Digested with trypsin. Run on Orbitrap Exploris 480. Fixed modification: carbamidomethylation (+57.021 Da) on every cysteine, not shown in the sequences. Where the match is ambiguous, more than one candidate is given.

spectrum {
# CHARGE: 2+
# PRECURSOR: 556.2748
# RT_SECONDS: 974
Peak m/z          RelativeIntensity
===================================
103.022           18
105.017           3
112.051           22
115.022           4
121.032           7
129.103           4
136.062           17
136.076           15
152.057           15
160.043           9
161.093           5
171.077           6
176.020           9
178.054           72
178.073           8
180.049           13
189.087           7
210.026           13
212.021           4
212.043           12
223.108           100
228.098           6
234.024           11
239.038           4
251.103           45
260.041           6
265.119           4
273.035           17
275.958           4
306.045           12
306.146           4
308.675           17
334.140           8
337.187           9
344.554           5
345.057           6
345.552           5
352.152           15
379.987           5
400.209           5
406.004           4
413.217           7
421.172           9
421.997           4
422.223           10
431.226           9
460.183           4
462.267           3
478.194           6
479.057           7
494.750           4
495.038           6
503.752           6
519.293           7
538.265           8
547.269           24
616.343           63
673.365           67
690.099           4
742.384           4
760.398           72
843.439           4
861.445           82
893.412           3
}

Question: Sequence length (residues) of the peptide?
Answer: Residue count: 11.

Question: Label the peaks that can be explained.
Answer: y_4 at 462.267, y_5 +G at 519.293, y_6 +P at 616.343, y_6 2+ at 308.675, y_7 +G at 673.365, y_7 2+ at 337.187, y_8 +S at 760.398, y_9 +T at 861.445, y_9 2+ at 431.226, b_2 +SY at 251.103, b_3 +T at 352.152, b_9 at 893.412, b_10 2+ +I at 503.752, y_8-H2O at 742.384, y_9-H2O at 843.439, y_9-H2O 2+ at 422.223, b_3-H2O at 334.140, b_4-H2O at 421.172, b_5-H2O at 478.194, b_10-H2O 2+ at 494.750, a_2 at 223.108, prec-H2O 2+ at 547.269, internal TS-CO at 161.093, internal TS-H2O at 171.077, internal TS at 189.087, internal YT at 265.119, immonium Y at 136.076

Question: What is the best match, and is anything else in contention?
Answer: SYTSGPGSRIS (high)